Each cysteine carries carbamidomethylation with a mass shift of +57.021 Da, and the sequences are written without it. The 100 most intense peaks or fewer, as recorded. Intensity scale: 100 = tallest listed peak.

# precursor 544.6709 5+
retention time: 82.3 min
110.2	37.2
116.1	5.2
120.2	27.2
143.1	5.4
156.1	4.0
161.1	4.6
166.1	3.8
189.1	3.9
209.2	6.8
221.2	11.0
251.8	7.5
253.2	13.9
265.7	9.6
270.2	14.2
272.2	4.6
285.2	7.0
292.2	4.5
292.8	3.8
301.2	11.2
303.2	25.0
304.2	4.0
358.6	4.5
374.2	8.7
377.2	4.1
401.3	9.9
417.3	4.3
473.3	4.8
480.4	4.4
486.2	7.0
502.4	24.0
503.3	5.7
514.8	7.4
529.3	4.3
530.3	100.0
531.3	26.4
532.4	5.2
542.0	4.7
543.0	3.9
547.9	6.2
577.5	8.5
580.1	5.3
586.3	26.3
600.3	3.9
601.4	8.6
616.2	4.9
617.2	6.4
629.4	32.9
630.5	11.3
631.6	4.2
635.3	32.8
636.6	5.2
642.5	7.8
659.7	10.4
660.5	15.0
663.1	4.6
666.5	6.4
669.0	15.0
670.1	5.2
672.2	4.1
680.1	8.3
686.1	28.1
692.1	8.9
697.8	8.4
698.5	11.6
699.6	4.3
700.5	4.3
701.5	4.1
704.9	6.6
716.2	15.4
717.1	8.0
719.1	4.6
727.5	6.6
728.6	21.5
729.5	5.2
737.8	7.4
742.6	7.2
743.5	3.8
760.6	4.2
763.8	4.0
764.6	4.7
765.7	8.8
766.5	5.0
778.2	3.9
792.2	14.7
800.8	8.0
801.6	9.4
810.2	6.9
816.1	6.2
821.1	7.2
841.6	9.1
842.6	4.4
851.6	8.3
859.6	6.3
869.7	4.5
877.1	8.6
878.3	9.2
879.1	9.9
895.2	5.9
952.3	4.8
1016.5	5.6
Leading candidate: LRMEVSTFDNAHSFRPMAGVVAHF
ID confidence: near certain
Modifications: none
Formula: C121H183N35O33S2
Calculated monoisotopic mass: 2718.3159 Da
Precursor error: +0.8 ppm
Cleavages seen: 11 of 23
Source protein: Opacity protein (N4G62_08545, A0ABU5LQ67)
Protein positions: 190-213
Measured neutral mass: 2718.318 Da
Residues the ladder does not order: L1-R2, V5-S6, D9-A11, H12-V20
Peak annotations:
ion	m/z
y1	166.1
y2	303.2
y3	374.2
y4	473.3
y13++	728.6
y16+++	586.3
y17+++	635.3
y18+++	669.0
b2	270.2
b3	401.3
b4	530.3
b4++	265.7
b2-NH3	253.2
a5	601.4
y6 or b5	629.4
y19+++ or b18+++	697.8
imm H	110.2
imm F	120.2
b4 isotope	531.3

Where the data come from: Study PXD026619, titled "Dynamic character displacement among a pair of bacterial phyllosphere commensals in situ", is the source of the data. The study covers Rhizobium sp. Leaf68 and Sphingomonas sp. Leaf257. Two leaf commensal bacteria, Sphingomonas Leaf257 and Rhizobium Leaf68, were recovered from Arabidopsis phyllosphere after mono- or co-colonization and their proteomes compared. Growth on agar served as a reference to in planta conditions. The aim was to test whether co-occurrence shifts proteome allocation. Enzyme used for proteolysis: trypsin. The mass spectrometer used was Orbitrap Fusion, with HCD as the fragmentation method. Fragment m/z values are accurate only to about 0.5.